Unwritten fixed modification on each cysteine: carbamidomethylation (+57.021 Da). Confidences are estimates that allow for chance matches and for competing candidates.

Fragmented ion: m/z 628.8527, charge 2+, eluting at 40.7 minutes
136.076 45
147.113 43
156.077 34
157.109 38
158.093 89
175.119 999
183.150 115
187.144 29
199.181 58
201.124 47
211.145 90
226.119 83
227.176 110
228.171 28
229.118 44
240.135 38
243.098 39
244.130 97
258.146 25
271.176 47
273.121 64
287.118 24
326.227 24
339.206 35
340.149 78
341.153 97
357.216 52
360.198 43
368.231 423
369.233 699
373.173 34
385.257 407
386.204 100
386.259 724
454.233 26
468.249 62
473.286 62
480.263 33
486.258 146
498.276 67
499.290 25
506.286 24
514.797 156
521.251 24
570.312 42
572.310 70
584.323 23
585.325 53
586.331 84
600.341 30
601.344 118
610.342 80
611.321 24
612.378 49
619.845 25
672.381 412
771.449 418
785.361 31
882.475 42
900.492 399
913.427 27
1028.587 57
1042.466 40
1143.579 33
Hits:
1) LDKEVAQLNAR - 0.99
Modified residues: none
Molecular formula: C53H93N17O18
Calculated mass: 1255.6884 Da
Mass error: +1.9 ppm
Explained intensity: 47%
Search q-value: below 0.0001
Observed mass: 1255.691 Da
Matched peaks:
| m/z | ion |
|---|---|
| 175.119 | y1 +R |
| 360.198 | y3 +NA |
| 473.286 | y4 +L |
| 601.344 | y5 +Q |
| 672.381 | y6 +A |
| 771.449 | y7 +V |
| 900.492 | y8 +E |
| 1028.587 | y9 +K |
| 514.797 | y9^2+ |
| 572.310 | y10^2+ +D |
| 229.118 | b2 +LD |
| 357.216 | b3 +K |
| 486.258 | b4 +E |
| 585.325 | b5 +V |
| 157.109 | y1-H2O |
| 158.093 | y1-NH3 |
| 584.323 | y5-NH3 |
| 882.475 | y8-H2O |
| 339.206 | b3-H2O |
| 468.249 | b4-H2O |
| 201.124 | a2 |
| 619.845 | parent-H2O^2+ |
| 240.135 | int(KE-H2O) |
| 244.130 | int(DK) |
| 258.146 | int(KE) |
| 373.173 | int(DKE) |
Probable second peptide in the scan: ITEQTYQMSR (2+), giving y4 521.251, y6 785.361, y7 913.427, y8 1042.466

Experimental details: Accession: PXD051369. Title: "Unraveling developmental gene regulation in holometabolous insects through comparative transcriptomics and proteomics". The biological source of the sample is Bombyx mori. Conditions of this sample: material: whole animal; time: pupa, day 3 post-pupation; stage: pupa. Peptides were produced with trypsin as the protease. The fragmentation method was HCD, and the measurements were made on Orbitrap Exploris 480.